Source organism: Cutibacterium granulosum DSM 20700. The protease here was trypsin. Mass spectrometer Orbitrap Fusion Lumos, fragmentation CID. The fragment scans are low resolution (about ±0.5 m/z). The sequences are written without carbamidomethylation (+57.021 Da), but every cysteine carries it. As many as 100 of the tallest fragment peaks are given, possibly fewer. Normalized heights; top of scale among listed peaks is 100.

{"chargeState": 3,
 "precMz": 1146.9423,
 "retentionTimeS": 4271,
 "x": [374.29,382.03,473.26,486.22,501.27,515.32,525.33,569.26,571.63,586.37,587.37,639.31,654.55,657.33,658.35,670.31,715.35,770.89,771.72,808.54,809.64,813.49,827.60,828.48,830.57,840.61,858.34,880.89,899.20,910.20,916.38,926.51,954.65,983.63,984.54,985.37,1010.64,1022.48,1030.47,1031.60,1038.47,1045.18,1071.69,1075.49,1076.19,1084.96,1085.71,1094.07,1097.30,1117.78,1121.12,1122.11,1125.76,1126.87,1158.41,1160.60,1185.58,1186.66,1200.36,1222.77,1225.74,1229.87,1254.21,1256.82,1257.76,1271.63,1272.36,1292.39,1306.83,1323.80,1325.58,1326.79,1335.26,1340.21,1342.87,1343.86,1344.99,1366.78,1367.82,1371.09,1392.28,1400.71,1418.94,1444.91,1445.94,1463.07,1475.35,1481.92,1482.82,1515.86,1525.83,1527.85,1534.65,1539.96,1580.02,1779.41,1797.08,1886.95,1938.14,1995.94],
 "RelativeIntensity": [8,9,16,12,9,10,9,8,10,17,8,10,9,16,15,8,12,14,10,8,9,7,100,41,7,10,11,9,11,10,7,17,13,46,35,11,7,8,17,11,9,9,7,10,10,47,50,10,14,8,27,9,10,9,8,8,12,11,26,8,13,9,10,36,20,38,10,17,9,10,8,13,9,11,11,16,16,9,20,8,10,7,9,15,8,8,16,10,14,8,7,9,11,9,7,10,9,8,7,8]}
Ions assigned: 374.29 [y4], 473.26 [y5 +V], 586.37 [y6 +L], 657.33 [y7 +A], 827.60 [y9 +GL], 926.51 [y10 +V], 983.63 [y11 +G], 1342.87 [y15], 1084.96 [y24++], 858.34 [b9], 1030.47 [b11 +GD], 1271.63 [b13 +LK], 1482.82 [b16 +PGG], 1995.94 [b21], 1121.12 [b24++ +TSG], 1256.82 [b27++ +NTG], 1306.83 [b28++ +V], 569.26 [y6-NH3], 639.31 [y7-H2O], 813.49 [y18-H2O++], 830.57 [a9], 587.37 [y6 M+1], 828.48 [y9 M+1], 984.54 [y11 M+1], 1031.60 [b11 M+1]
Proposed sequence: SIIDAAEASGDLKPGGTIVEATSGNTGVGLALVGAAR
Confidence in the match: very high, 99%
Next best: none
Calculated monoisotopic mass: 3437.8002 Da; Error: +1.4 ppm; Explained intensity: 41%; Backbone bonds with an ion: 14 of 36; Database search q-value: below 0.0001; From protein: Cysteine synthase (H641_03205, U1FCR7); Organism: Cutibacterium granulosum; Measured neutral mass: 3437.805 Da; Order taken from the database: S1-S9, G10-D11, L12-K13, P14-G16, T17-A21, S23-G24, N25-T26, G29-L30, G34-R37